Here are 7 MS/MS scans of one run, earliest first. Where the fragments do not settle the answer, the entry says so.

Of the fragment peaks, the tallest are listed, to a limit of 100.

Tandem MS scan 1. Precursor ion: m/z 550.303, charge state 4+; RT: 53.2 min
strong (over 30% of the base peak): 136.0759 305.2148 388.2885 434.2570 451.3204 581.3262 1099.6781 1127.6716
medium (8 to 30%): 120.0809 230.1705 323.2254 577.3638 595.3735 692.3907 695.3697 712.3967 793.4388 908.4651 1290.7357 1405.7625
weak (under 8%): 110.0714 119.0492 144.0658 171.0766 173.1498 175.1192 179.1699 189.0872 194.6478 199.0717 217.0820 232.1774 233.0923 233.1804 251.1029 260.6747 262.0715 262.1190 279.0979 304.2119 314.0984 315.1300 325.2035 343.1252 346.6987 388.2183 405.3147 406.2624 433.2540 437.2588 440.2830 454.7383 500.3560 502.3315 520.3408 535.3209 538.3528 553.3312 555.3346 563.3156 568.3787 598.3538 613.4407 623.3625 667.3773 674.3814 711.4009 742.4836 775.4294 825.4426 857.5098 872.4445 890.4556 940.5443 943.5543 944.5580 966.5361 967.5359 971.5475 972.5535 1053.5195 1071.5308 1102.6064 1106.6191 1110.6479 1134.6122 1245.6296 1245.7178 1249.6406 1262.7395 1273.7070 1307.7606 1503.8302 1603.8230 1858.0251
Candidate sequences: no confident match

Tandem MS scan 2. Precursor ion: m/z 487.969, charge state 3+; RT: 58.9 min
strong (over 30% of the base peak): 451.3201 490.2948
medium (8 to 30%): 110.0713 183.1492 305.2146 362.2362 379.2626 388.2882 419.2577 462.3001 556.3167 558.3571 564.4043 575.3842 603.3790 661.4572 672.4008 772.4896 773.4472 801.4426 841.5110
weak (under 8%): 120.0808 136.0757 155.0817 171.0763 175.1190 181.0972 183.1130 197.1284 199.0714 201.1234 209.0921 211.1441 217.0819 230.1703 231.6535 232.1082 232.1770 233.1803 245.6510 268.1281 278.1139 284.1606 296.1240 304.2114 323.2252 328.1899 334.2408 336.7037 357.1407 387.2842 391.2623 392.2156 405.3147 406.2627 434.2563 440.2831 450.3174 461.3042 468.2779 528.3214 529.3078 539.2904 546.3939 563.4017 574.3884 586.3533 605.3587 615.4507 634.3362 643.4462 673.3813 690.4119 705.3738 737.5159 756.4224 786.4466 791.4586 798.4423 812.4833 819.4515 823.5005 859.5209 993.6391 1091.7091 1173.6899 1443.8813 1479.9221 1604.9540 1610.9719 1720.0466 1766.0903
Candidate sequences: no reliable match

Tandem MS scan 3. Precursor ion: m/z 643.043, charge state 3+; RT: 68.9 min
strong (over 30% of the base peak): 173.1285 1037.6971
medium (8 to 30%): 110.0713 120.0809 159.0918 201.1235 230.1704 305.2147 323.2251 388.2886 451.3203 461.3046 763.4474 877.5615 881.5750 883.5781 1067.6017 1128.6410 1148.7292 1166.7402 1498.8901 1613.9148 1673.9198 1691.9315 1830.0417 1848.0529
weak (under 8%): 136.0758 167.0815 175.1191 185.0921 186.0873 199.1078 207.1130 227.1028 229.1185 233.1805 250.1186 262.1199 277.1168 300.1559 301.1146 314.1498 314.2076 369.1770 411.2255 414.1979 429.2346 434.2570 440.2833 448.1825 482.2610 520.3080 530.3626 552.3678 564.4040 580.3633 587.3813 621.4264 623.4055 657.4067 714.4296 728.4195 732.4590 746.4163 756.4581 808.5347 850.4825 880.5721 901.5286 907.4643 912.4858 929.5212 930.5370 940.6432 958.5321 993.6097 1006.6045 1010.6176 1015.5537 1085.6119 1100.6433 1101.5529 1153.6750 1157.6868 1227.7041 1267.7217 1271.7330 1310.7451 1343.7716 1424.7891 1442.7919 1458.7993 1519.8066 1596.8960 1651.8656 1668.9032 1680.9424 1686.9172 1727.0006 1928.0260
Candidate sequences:
1) SLLDANFEPGK[TMTpro]K[TMTpro] | near certain
Molecular formula: C75[13C]14H145N17[15N]4O25
Intensity explained: 41%
Bonds covered: 9 of 11
Annotation: [(1037.6971, "y(4)"), (173.1285, "a(2)"), (451.3203, "y(1)"), (201.1235, "b(2)"), (1166.7402, "y(5)"), (120.0809, "Imm-F"), (1613.9148, "y(9)"), (305.2147, "cleaved tag"), (1148.7292, "y(5)-H2O"), (1498.8901, "y(8)"), (657.4067, "y(6)^2"), (1458.7993, "b(11)-H2O"), (940.6432, "y(3)"), (714.4296, "y(7)^2"), (301.1146, "internal DAN"), (429.2346, "b(4)"), (587.3813, "internal PGK[TMTpro]"), (314.2076, "b(3)"), (1727.0006, "y(10)"), (1596.8960, "y(9)-NH3"), (411.2255, "b(4)-H2O"), (300.1559, "internal LDA"), (414.1979, "internal LDAN"), (482.2610, "b(5)-H2O"), (448.1825, "internal DANF")]

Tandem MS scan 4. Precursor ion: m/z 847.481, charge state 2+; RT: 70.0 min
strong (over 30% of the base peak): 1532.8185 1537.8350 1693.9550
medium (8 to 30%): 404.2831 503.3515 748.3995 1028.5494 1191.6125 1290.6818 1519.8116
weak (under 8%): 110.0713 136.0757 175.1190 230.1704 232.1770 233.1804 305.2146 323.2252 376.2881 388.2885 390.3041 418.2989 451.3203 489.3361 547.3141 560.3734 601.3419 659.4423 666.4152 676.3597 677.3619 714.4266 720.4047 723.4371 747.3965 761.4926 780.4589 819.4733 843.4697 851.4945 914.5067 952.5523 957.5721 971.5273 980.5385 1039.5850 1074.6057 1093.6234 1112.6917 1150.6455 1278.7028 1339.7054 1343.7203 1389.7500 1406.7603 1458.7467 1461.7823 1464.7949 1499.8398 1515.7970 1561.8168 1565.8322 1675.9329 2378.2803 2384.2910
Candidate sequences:
1) [TMTpro]-VVYGGAEIGQQIR | near certain
Molecular formula: C69[13C]7H125N19[15N]2O22
Intensity explained: 49%
Bonds covered: 12 of 12
Annotation: [(1693.9550, "p"), (1290.6818, "y(12)"), (1191.6125, "y(11)"), (404.2831, "b(1)"), (1028.5494, "y(10)"), (503.3515, "b(2)"), (305.2146, "cleaved tag"), (980.5385, "b(7)"), (714.4266, "y(6)"), (376.2881, "a(1)"), (175.1190, "y(1)"), (666.4152, "b(3)"), (971.5273, "y(9)"), (1093.6234, "b(8)"), (851.4945, "b(6)"), (601.3419, "y(5)"), (780.4589, "b(5)"), (1150.6455, "b(9)"), (723.4371, "b(4)"), (1278.7028, "b(10)"), (136.0757, "Imm-Y"), (843.4697, "y(7)"), (914.5067, "y(8)"), (1406.7603, "b(11)")]

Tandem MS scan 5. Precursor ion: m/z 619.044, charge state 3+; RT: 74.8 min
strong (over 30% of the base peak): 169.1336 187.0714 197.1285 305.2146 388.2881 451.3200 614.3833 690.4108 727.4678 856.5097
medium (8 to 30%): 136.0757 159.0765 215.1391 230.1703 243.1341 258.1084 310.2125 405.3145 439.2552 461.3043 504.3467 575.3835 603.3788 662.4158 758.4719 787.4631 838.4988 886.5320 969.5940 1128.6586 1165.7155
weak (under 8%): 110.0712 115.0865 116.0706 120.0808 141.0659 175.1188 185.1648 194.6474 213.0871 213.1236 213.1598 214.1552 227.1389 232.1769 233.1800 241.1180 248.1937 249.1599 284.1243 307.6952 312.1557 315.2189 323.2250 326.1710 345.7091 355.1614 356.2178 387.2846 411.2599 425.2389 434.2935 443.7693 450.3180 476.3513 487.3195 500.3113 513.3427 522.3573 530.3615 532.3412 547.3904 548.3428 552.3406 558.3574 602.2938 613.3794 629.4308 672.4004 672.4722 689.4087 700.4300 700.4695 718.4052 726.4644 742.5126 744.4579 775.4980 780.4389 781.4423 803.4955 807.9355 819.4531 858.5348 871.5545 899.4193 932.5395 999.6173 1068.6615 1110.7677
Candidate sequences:
1) DAAK[TMTpro]PVIELYK[TMTpro] | near certain
Molecular formula: C74[13C]14H145N15[15N]4O23
Intensity explained: 76%
Bonds covered: 9 of 10
Annotation: [(690.4108, "b(4)"), (614.3833, "y(2)"), (169.1336, "internal PV-CO"), (451.3200, "y(1)"), (197.1285, "internal PV"), (305.2146, "cleaved tag"), (727.4678, "y(3)"), (856.5097, "y(4)"), (187.0714, "b(2)"), (504.3467, "internal AK[TMTpro]"), (159.0765, "a(2)"), (969.5940, "y(5)"), (439.2552, "internal PVIE"), (662.4158, "a(4)"), (575.3835, "internal AAK[TMTpro]"), (310.2125, "internal PVI"), (243.1341, "internal IE"), (787.4631, "b(5)"), (1165.7155, "y(7)"), (215.1391, "internal IE-CO"), (136.0757, "Imm-Y"), (258.1084, "b(3)"), (886.5320, "b(6)"), (838.4988, "y(4)-H2O"), (1128.6586, "b(8)"), (629.4308, "internal K[TMTpro]PV"), (1068.6615, "y(6)"), (443.7693, "b(6)^2"), (356.2178, "internal IEL"), (858.5348, "a(6)"), (530.3615, "internal K[TMTpro]P"), (307.6952, "y(2)^2"), (700.4695, "internal AK[TMTpro]PV"), (552.3406, "internal PVIEL"), (345.7091, "b(4)^2"), (742.5126, "internal K[TMTpro]PVI"), (185.1648, "internal VI-CO"), (476.3513, "internal AK[TMTpro]-CO"), (672.4004, "b(4)-H2O"), (999.6173, "b(7)"), (213.1598, "internal VI"), (500.3113, "b(7)^2"), (434.2935, "y(1)-NH3")]

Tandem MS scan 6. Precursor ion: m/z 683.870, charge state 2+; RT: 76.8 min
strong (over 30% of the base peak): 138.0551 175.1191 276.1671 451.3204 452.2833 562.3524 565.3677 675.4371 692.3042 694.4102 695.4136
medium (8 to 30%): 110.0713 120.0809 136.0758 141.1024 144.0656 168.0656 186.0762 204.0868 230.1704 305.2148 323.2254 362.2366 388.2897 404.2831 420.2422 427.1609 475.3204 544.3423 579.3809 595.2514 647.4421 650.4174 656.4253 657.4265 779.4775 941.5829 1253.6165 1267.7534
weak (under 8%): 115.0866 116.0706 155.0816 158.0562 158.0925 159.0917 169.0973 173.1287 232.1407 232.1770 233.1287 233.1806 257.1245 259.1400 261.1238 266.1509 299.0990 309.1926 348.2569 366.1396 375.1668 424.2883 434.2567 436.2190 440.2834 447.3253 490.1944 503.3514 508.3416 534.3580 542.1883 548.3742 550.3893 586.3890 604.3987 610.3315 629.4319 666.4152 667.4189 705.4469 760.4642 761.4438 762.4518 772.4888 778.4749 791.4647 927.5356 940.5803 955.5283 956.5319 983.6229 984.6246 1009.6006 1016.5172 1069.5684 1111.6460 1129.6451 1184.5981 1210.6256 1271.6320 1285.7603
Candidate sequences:
1) [TMTpro]-GLSLPPAC[Trioxidation]TR | very likely
Molecular formula: C51[13C]7H100N14[15N]2O19S
Intensity explained: 41%
Bonds covered: 8 of 9
Annotation: [(276.1671, "y(2)"), (562.3524, "b(3)"), (675.4371, "b(4)"), (175.1191, "y(1)"), (692.3042, "y(6)"), (647.4421, "a(4)"), (305.2148, "cleaved tag"), (657.4265, "b(4)-H2O"), (475.3204, "b(2)"), (544.3423, "b(3)-H2O"), (595.2514, "y(5)"), (427.1609, "y(3)"), (362.2366, "b(1)"), (447.3253, "a(2)"), (772.4888, "b(5)"), (266.1509, "internal PPA"), (534.3580, "a(3)"), (158.0925, "y(1)-NH3"), (940.5803, "b(7)"), (259.1400, "y(2)-NH3")]

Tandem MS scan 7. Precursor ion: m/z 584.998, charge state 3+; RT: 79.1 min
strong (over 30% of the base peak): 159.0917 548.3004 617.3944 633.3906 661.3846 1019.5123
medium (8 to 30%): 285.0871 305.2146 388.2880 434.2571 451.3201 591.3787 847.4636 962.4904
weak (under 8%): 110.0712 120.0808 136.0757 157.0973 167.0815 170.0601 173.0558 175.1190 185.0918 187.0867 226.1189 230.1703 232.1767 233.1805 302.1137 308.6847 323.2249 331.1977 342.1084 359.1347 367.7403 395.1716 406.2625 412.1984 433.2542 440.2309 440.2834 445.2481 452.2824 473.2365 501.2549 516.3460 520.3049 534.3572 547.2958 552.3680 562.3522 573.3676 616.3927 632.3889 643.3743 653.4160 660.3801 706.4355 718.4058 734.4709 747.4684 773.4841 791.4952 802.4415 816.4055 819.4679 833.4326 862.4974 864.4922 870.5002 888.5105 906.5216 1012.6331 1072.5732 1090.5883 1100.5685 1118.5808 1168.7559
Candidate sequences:
1) [TMTpro]-ENIWDGVT[Dehydrated]TK[TMTpro] | toss-up
2) [TMTpro]-ENIWDGVTT[Dehydrated]K[TMTpro] | long shot
Too few site-determining ions to place the modification firmly.
Annotation, taking the likeliest candidate: [(661.3846, "b(3)"), (617.3944, "y(3)-H2O"), (159.0917, "Imm-W"), (548.3004, "b(2)"), (633.3906, "a(3)"), (1019.5123, "b(6)"), (451.3201, "y(1)"), (434.2571, "b(1)"), (962.4904, "b(5)"), (305.2146, "cleaved tag"), (847.4636, "b(4)"), (302.1137, "internal WD"), (791.4952, "y(5)"), (906.5216, "y(6)"), (552.3680, "y(2)"), (888.5105, "y(6)-H2O"), (520.3049, "a(2)"), (773.4841, "y(5)-H2O"), (359.1347, "internal WDG"), (534.3572, "y(2)-H2O"), (819.4679, "a(4)"), (185.0918, "internal T[Dehydrated]T"), (1090.5883, "a(7)"), (734.4709, "y(4)"), (643.3743, "b(3)-H2O"), (367.7403, "y(4)^2"), (157.0973, "internal GV"), (406.2625, "a(1)"), (1118.5808, "b(7)"), (445.2481, "y(6)-NH3^2"), (1100.5685, "b(7)-H2O"), (173.0558, "internal DG"), (167.0815, "internal T[Dehydrated]T-H2O")]

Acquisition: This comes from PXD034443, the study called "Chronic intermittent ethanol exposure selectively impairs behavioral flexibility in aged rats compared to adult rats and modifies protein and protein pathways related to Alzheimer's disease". Species: Rattus norvegicus. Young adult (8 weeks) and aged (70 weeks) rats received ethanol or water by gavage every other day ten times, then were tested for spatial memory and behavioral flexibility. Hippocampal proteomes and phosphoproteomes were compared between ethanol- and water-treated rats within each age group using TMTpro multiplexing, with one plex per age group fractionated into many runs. Experimental condition: material: hippocampus; time: young adult (8 weeks old at start); tmt mix: ethanol gavage and water gavage rats; fraction: 3. Digestion protease: trypsin. Instrument of acquisition: Q Exactive HF.